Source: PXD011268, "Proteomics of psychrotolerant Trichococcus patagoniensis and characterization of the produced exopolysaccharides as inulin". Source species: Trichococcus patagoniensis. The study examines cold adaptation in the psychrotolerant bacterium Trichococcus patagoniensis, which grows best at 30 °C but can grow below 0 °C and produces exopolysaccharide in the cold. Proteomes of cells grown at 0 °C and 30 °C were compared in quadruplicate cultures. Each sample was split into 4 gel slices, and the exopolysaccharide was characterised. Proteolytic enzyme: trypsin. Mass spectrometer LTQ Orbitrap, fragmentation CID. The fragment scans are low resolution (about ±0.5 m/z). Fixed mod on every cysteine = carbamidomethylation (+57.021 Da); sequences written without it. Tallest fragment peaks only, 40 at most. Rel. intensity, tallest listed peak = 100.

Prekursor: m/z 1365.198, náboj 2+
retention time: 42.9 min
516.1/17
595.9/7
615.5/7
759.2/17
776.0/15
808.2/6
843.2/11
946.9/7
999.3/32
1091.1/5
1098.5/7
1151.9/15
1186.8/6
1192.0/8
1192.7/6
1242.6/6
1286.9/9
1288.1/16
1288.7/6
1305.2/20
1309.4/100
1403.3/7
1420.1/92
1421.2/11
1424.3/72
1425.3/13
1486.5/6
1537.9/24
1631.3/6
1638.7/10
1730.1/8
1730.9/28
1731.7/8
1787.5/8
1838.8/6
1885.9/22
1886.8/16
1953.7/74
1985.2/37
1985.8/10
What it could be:
1. AGVEAANYPFATIDPNVGVVEVPDER, 90%
PTMs: none; Matched intensity: 63%; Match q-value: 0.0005; Residues the ladder does not order: A1-E4, A6-Y8, P9-A11, P15-N16, E21-V22, P23-R26
Annotation: 516.1 (y_4), 843.2 (y_7), 999.3 (y_9), 1098.5 (y_10), 1309.4 (y_12), 1424.3 (y_13), 1638.7 (y_15), 1953.7 (y_18), 1151.9 (y_21^2), 1186.8 (y_22^2), 776.0 (b_8), 1091.1 (b_11), 1192.7 (b_12), 1305.2 (b_13), 1730.9 (b_17), 1787.5 (b_18), 1985.8 (b_20), 1838.8 (y_17-18), 1242.6 (y_23-18^2), 595.9 (b_7-17), 759.2 (b_8-17), 1425.3 (y_13 13C), 1731.7 (b_17 13C)